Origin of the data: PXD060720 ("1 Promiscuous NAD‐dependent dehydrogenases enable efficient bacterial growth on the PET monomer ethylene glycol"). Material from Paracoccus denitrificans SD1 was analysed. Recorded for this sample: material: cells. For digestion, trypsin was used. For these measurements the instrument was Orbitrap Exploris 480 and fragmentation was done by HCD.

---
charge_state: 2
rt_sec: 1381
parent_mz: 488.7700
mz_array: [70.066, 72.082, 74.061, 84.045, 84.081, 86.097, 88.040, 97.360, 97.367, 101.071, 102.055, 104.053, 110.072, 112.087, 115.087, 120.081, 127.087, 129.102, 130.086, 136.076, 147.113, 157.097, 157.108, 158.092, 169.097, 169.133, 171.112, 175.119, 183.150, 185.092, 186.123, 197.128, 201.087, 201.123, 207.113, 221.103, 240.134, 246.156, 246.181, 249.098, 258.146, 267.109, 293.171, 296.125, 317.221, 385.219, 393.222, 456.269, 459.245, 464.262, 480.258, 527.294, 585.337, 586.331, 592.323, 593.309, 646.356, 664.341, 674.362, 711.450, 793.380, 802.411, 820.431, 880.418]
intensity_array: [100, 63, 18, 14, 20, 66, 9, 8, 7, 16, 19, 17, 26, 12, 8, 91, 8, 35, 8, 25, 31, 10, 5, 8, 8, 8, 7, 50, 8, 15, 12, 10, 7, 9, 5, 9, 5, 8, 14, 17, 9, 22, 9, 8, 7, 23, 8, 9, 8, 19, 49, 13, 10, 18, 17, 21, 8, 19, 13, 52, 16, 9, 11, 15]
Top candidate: RLDAAFQR
Posterior probability: 99%
Mods: none; Elemental formula: C42H69N15O12; Monoisotopic mass: 975.5250 Da; Mass error: +0.4 ppm; Intensity explained: 34%; Backbone bonds with an ion: 5 of 7; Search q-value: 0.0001; Species: Paracoccus denitrificans; Observed mass: 975.525 Da; Stretches of unproven order: L2-D3
Peak labels: 84.045 is imm(Q-17), 86.097 is imm(L/I), 88.040 is imm(D), 101.071 is imm(Q), 112.087 is imm(R-17), 120.081 is imm(F), 157.108 is y1-18, 158.092 is y1-17, 175.119 is y1, 385.219 is b3, 480.258 is p-17^2, 527.294 is b5, 592.323 is y5, 674.362 is b6, 802.411 is b7, 820.431 is y7